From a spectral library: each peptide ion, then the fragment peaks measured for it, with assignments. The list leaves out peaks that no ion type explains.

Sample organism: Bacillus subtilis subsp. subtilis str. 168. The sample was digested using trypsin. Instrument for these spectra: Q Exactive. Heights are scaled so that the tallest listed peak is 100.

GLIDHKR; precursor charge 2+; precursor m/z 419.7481
110.072; 5.7 imm H
143.118; 100.0 a2+
158.093; 1.9 y1-NH3+
171.113; 24.6 b2+
175.119; 40.1 y1+
199.182; 3.6 int(LI-CO)
201.124; 2.6 int(ID-CO)
227.176; 1.6 int(LI)
229.118; 2.8 int(ID)
253.093; 3.6 int(DH)
266.161; 4.3 int(HK)
269.150; 1.3 y4-H2O++
284.197; 2.2 b3+
286.188; 2.5 y2-NH3+
303.214; 12.2 y2+
366.180; 1.6 int(IDH)
381.189; 1.5 int(DHK)
423.248; 3.1 y3-NH3+
440.274; 57.3 y3+
537.289; 3.5 y4-H2O+
538.277; 4.9 y4-NH3+
555.300; 70.0 y4+
650.373; 10.8 y5-H2O+
668.385; 66.9 y5+
781.471; 4.7 y6+
838.491; 24.4 parent+
Chance of being right: 99%

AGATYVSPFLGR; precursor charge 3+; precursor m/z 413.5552
120.081; 41.1 imm F
129.066; 48.8 b2+
136.076; 30.5 imm Y
155.081; 25.9 int(AT-H2O)
173.092; 12.2 int(AT)
175.119; 46.3 y1+
185.092; 27.9 int(SP)
200.103; 21.8 b3+
217.134; 24.4 int(PF-CO)
232.140; 50.1 y2+
245.129; 13.2 int(PF)
283.137; 20.0 b4-H2O+
301.153; 16.8 b4+
345.224; 70.1 y3+
492.294; 100.0 y4+
589.352; 67.3 y5+
676.380; 21.8 y6+
Chance of being right: 99%